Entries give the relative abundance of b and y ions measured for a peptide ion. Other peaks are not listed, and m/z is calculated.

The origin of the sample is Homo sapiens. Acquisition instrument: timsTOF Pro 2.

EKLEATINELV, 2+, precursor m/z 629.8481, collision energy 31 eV
231.170 78 y2+
360.213 36 y3+
500.271 87 b4+
571.309 80 b5+
587.340 52 y5+
672.356 100 b6+
688.388 49 y6+
785.440 47 b7+
899.483 52 b8+
1001.551 48 y9+
1028.526 50 b9+
1141.610 27 b10+

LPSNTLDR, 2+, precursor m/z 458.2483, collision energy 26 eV
298.176 65 b3+
403.230 59 y3+
504.278 44 y4+
618.321 19 y5+
626.351 38 b6+
705.353 100 y6+
741.378 24 b7+
802.405 62 y7+

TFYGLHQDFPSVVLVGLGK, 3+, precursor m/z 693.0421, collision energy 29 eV
374.240 41 y4+
469.208 50 b4+
473.308 51 y5+
484.811 53 y10++
555.256 100 b9++
586.392 40 y6+
603.783 99 b10++
647.299 34 b11++
685.461 42 y7+
746.367 80 b13++
748.417 58 y14++
784.529 52 y8+
802.909 42 b14++
871.561 20 y9+
915.001 69 y17++
968.614 56 y10+
988.536 97 y18++
1109.505 34 b9+
1115.682 6 y11+
1293.590 52 b11+

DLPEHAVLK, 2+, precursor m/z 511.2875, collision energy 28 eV
326.171 51 b3+
359.265 24 y3+
430.302 49 y4+
567.361 44 y5+
663.310 45 b6+
696.404 66 y6+
762.378 79 b7+
793.457 100 y7+
875.462 38 b8+

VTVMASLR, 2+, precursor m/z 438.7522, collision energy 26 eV
375.235 58 y3+
431.232 71 b4+
446.272 34 y4+
577.313 100 y5+
676.381 59 y6+
777.429 58 y7+

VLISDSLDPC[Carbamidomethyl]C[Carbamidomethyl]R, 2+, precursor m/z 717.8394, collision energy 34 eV
326.244 66 b3+
413.276 56 b4+
592.233 100 y4+
615.335 28 b6+
707.260 46 y5+
728.419 25 b7+
820.344 45 y6+
843.446 31 b8+
907.376 40 y7+
1022.403 40 y8+
1109.435 35 y9+
1222.519 92 y10+
1335.603 19 y11+

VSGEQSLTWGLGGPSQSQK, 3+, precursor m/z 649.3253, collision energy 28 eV
366.188 97 y7++
731.368 63 y7+
787.402 75 y15++
788.390 100 y8+
958.495 45 y10+
988.473 59 b9+
1215.600 28 b12+

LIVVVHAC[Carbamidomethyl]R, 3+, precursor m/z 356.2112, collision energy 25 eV
272.126 59 y4++
321.661 63 y5++
335.150 37 y2+
371.195 67 y6++
406.187 100 y3+
420.729 31 y7++
543.246 83 y4+
642.314 75 y5+
741.382 62 y6+
840.451 27 y7+